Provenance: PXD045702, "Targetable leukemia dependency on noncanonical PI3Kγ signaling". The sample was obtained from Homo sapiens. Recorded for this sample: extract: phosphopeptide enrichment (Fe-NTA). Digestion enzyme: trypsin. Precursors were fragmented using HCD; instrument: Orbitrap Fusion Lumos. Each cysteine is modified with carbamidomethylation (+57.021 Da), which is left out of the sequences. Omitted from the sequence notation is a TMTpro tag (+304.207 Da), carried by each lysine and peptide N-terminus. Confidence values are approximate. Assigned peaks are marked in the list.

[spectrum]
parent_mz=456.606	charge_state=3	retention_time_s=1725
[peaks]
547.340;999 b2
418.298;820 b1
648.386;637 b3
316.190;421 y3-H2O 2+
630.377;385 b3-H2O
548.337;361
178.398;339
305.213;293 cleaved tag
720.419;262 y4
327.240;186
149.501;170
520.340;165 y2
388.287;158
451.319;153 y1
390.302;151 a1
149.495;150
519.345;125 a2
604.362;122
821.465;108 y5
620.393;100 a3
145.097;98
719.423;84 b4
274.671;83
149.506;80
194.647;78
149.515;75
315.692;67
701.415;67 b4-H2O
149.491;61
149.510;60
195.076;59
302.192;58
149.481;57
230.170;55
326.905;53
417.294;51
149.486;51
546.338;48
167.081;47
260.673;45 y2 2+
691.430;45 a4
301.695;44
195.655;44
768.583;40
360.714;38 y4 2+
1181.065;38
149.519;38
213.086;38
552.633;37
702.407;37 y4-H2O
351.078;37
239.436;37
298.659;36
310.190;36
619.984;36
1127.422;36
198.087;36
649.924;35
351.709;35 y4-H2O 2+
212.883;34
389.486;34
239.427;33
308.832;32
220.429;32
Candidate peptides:
1) LETAES[Dehydrated]K	0.90
Modified residues: dehydration on S6 | Protein: Serine/arginine repetitive matrix protein 2 (SRRM2, Q9UQ35) | Species: Homo sapiens | Measured neutral mass: 1366.796 Da | Stretches of unproven order: none